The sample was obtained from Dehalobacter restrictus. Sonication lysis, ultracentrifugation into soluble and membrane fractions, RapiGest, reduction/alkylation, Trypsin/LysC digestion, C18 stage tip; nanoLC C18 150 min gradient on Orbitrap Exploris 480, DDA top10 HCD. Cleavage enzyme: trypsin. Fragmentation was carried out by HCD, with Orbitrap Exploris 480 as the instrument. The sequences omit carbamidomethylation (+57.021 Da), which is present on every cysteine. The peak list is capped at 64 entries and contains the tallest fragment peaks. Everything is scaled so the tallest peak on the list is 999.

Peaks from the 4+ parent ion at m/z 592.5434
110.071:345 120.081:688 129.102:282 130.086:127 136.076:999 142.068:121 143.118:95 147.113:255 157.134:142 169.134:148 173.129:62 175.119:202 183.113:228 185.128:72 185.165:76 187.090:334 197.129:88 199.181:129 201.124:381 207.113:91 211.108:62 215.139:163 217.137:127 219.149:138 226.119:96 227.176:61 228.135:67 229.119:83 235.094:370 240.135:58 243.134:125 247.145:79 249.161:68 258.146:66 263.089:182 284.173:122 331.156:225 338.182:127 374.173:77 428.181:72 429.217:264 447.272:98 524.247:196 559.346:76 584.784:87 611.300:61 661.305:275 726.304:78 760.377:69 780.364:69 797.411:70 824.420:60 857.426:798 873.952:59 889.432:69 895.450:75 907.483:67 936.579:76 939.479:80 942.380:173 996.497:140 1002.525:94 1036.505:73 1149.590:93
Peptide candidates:
1. MMLNMVRPQYFVPVHGEYR (confidence 0.99)
Modified residues: none
Chemical formula: C107H163N29O26S3
Theoretical neutral mass: 2366.1486 Da
Precursor error: -1.7 ppm
Backbone bonds with an ion: 11 of 18
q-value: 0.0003
Source protein: Ribonuclease J (rnj, A0A857DIE5)
Observed mass: 2366.144 Da
Order not fixed by the main ion series: R7-V12, G16-E17
Annotation:
mz,ion
175.119,y(1)
338.182,y(2)
524.247,y(4)
661.305,y(5)
331.156,y(5)^2
760.377,y(6)
857.426,y(7)
429.217,y(7)^2
824.420,y(13)^2
873.952,y(14)^2
939.479,y(15)^2
996.497,y(16)^2
263.089,b(2)
235.094,a(2)
169.134,internal VP-28
197.129,internal VP
219.149,internal FV-28
226.119,internal PQ
228.135,internal LN
247.145,internal FV
110.071,imm. H
120.081,imm. F
136.076,imm. Y